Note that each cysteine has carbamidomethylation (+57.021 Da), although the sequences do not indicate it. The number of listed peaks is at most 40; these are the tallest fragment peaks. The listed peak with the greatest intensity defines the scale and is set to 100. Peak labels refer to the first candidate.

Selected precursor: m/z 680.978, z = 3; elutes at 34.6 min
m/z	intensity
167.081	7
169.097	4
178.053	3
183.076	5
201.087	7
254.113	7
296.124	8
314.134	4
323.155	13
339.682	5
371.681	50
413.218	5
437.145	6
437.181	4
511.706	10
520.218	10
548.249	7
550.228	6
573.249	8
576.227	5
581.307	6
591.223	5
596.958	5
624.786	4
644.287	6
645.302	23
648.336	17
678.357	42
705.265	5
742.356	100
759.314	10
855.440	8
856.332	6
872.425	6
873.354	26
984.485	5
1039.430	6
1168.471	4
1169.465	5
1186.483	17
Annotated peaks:
  742.36 y6
  371.68 y6++
  678.36 y6-CH4SO
  873.35 b8
  645.30 y5
  1186.48 b11
  323.16 y5++
  759.31 b7
  296.12 PSE-H2O internal
  855.44 y7
  573.25 b5
  548.25 y4
  644.29 b6
  856.33 b8-NH3
  1039.43 b10-H2O
  581.31 y5-CH4SO
  705.27 PFCADN internal
  1169.47 b11-NH3
  984.49 y8
  413.22 b4
  339.68 y6-CH4SO++
  591.22 PFCAD internal
  1168.47 b11-H2O
  169.10 b2
  314.13 PSE internal
Plausible peptides: {"PAPFCADNPSELPPPM[Oxidation]ER": 0.98}
Formula: C88H133N23O29S2; Calculated monoisotopic mass: 2039.9081 Da; Intensity explained: 79%; Bonds covered: 11 of 17; Organism: Homo sapiens; Order taken from the database: P1-A2, P3-F4, P9-S10, P15-R18

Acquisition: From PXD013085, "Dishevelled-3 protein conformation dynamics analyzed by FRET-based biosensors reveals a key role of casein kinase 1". The sample was obtained from Homo sapiens. Experimental condition: strain: HEK293; material: immunoprecipitated FLAG-DVL3 gel band from cells; genotype: FLAG-DVL3 overexpression; extract: in-gel trypsin/chymotrypsin digest, unenriched; method: nanoLC-MS/MS DDA HCD, 65 min gradient. The proteins had been digested by trypsin. Dissociation method: HCD.